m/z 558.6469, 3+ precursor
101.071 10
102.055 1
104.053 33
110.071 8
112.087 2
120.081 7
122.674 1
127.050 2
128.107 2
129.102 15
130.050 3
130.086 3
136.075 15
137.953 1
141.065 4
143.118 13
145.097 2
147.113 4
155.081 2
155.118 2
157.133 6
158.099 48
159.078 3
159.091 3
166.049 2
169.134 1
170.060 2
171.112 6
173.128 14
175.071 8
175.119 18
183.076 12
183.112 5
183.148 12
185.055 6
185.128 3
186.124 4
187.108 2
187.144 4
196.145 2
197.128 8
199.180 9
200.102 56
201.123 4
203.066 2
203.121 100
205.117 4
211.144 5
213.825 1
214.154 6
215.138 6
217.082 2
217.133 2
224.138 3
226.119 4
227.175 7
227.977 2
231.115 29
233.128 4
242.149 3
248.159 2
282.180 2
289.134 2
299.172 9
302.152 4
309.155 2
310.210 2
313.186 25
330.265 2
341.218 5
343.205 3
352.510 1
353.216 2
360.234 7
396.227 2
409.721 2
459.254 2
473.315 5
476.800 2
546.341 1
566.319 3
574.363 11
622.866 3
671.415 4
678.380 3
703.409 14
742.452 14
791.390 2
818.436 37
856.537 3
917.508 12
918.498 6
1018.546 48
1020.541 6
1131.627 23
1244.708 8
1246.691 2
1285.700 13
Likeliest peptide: MVAQLLTVDETLGKR - 99%
Elemental formula: C72H128N20O23S; Calculated monoisotopic mass: 1672.9182 Da; Precursor mass error: +0.4 ppm; Intensity explained: 66%
Peak identities: [(101.071, "imm Q"), (102.055, "imm E"), (104.053, "imm M"), (112.087, "imm R-NH3"), (143.118, "internal-VA-CO"), (171.112, "internal-VA"), (173.128, "internal-TV-CO"), (175.119, "y1"), (183.112, "internal-TV-H2O"), (186.124, "internal-GK"), (187.144, "internal-LT-CO"), (197.128, "internal-LT-H2O"), (199.180, "internal-LL-CO"), (200.102, "internal-AQ"), (201.123, "internal-TV"), (203.121, "a2"), (214.154, "internal-QL-CO"), (215.138, "internal-LT"), (227.175, "internal-LL"), (231.115, "b2"), (242.149, "internal-QL"), (299.172, "internal-VAQ"), (302.152, "b3"), (313.186, "internal-AQL"), (343.205, "y3-NH3"), (360.234, "y3"), (409.721, "y7²⁺"), (459.254, "y8²⁺"), (473.315, "y4"), (566.319, "y10²⁺"), (574.363, "y5"), (622.866, "y11²⁺"), (678.380, "y12-NH3²⁺"), (703.409, "y6"), (818.436, "y7"), (917.508, "y8"), (1018.546, "y9"), (1131.627, "y10"), (1244.708, "y11")]

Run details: Protease used: trypsin. Run on Q Exactive. The software merged each recognised isotope cluster into one peak at charge 1.